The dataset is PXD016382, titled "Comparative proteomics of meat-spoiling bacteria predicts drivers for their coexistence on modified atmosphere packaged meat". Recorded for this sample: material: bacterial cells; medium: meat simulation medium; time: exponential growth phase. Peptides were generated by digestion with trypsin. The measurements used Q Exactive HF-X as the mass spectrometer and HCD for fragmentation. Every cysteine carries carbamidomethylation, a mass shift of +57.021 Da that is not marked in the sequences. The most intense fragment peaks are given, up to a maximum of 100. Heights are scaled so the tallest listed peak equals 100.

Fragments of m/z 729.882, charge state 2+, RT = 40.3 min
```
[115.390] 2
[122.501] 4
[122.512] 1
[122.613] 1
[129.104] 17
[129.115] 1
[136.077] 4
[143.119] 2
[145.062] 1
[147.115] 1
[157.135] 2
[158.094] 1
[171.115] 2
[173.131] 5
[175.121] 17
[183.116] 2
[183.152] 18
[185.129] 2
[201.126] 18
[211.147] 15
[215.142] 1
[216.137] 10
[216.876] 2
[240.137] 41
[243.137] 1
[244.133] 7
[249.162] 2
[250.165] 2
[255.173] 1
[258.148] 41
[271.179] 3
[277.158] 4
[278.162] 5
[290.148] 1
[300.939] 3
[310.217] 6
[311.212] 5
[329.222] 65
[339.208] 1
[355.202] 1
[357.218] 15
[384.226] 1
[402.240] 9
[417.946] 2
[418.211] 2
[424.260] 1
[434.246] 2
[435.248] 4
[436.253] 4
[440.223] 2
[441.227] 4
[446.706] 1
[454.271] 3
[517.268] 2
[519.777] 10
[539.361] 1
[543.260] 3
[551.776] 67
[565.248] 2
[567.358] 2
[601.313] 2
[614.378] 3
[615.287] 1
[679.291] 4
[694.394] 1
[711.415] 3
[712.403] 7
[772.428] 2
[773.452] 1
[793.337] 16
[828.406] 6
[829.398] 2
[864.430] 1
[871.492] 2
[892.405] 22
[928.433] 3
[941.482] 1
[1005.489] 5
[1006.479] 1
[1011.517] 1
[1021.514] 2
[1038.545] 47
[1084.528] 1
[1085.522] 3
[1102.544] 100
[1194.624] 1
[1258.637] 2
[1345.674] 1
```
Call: ISGVPIVNNM[Oxidation]QDR [0.99]
Elemental formula: C60H103N19O21S
Share of listed intensity explained: 80%
Bond coverage: 12 of 12
From protein: Inosine-5'-monophosphate dehydrogenase (guaB, A0A2R8A4L3)
Protein positions: 122-134
Precursor neutral mass: 1457.749 Da
Fragment assignments:
m/z 175.121: y1
m/z 290.148: y2
m/z 418.211: y3
m/z 565.248: y4
m/z 679.291: y5
m/z 793.337: y6
m/z 892.405: y7
m/z 446.706: y7++
m/z 1005.489: y8
m/z 1102.544: y9
m/z 551.776: y9++
m/z 601.313: y10++
m/z 1258.637: y11
m/z 1345.674: y12
m/z 201.126: b2
m/z 258.148: b3
m/z 357.218: b4
m/z 454.271: b5
m/z 567.358: b6
m/z 158.094: y1-NH3
m/z 828.406: y7-CH4SO
m/z 1038.545: y9-CH4SO
m/z 1084.528: y9-H2O
m/z 1085.522: y9-NH3
m/z 519.777: y9-CH4SO++
m/z 543.260: y9-NH3++
m/z 183.116: b2-H2O
m/z 240.137: b3-H2O
m/z 339.208: b4-H2O
m/z 173.131: a2
m/z 329.222: a4
m/z 539.361: a6
m/z 145.062: int SG
m/z 183.152: int PI-CO
m/z 211.147: int PI
m/z 244.133: int SGV
m/z 310.217: int VPI
m/z 424.260: int PIVN
m/z 129.115: imm R